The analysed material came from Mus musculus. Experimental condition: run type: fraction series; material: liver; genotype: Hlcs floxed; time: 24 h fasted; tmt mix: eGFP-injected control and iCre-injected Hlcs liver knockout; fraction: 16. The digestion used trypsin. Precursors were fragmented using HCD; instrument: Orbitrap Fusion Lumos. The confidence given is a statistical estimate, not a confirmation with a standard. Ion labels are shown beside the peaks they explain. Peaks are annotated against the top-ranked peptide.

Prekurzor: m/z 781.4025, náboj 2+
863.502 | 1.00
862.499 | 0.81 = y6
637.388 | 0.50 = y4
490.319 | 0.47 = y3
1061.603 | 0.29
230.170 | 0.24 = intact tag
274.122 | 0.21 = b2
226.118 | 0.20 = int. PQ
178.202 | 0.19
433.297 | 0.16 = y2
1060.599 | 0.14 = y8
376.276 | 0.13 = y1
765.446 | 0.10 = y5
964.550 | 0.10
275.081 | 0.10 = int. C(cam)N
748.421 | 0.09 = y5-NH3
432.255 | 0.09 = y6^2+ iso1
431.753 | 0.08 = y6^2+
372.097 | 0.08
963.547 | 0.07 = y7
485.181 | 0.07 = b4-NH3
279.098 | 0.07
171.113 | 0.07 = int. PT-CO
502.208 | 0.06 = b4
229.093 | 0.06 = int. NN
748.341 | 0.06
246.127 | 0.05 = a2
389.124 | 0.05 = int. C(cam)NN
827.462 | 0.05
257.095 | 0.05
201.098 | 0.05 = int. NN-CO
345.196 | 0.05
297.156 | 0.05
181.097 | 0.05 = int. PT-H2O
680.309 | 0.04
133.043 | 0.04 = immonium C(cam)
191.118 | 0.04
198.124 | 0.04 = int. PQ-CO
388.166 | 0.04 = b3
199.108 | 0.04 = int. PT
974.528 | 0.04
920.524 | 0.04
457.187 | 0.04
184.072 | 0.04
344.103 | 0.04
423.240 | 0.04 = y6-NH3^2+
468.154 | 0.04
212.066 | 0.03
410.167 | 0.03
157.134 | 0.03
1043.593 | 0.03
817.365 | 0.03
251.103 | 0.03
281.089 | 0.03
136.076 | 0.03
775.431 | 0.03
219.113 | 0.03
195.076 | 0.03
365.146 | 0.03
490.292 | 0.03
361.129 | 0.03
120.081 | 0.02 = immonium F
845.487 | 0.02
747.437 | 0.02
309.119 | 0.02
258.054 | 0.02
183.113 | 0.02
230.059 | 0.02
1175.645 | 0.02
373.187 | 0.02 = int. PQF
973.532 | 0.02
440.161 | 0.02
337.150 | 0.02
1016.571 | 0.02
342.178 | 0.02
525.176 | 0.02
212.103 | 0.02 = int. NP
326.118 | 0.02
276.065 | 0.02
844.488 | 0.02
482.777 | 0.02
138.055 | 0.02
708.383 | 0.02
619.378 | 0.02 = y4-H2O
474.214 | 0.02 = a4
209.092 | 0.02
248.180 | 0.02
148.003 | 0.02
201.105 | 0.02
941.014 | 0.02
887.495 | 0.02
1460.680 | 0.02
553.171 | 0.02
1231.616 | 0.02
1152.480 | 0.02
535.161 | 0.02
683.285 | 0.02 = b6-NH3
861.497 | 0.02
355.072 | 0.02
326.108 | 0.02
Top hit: LC(cam)NNPTPQFGGK(tmt) (near certain, 99%)
Mods: carbamidomethylation on C2 and a TMT 6/10/11-plex tag on K12
Molecular formula: C65[13C]4H109N18[15N]O20S
Theoretical neutral mass: 1560.7922 Da
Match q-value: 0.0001
Species: Mus musculus
Neutral mass: 1560.790 Da